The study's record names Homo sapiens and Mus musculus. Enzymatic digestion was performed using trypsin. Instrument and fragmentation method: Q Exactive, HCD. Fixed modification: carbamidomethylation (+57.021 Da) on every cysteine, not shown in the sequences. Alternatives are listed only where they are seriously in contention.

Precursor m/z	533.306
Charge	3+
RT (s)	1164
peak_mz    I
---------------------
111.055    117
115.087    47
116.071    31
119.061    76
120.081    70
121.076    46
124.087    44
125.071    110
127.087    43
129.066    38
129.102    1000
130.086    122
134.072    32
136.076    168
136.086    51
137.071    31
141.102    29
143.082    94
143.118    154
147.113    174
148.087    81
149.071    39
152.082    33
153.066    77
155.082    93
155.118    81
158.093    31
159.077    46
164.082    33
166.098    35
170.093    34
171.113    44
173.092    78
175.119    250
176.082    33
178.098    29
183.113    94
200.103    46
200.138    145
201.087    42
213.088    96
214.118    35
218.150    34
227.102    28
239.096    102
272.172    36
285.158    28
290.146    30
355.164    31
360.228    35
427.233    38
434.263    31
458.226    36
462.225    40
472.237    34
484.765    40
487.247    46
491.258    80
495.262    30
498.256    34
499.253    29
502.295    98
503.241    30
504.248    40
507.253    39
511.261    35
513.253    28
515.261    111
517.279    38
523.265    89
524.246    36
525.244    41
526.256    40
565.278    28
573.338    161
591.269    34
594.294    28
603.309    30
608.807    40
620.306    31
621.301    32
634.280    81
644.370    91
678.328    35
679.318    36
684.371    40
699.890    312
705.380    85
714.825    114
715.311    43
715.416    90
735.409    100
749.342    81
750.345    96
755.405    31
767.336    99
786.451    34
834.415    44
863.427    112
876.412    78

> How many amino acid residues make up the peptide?
Residue count: 19.

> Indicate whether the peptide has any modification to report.
No, none.

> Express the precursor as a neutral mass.
In daltons, 1596.896, from (m/z − 1.00728) × 3.

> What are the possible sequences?
KAPGTKGTAAAAAAAAAAK
Confidence: 0.99

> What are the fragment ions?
{"y(1)": 147.113, "y(2)": 218.150, "y(4)": 360.228, "y(6)": 502.295, "y(7)": 573.338, "y(8)": 644.370, "y(9)": 715.416, "y(10)": 786.451, "y(17)^2+": 699.890, "y(18)^2+": 735.409, "b(2)": 200.138, "y(1)-H2O": 129.102, "y(1)-NH3": 130.086, "b(2)-NH3": 183.113, "int. AAA": 214.118, "int. AAAA": 285.158}

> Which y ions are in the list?
y1, y2, y4, y6, y7, y8, y9, y10, y17 and y18.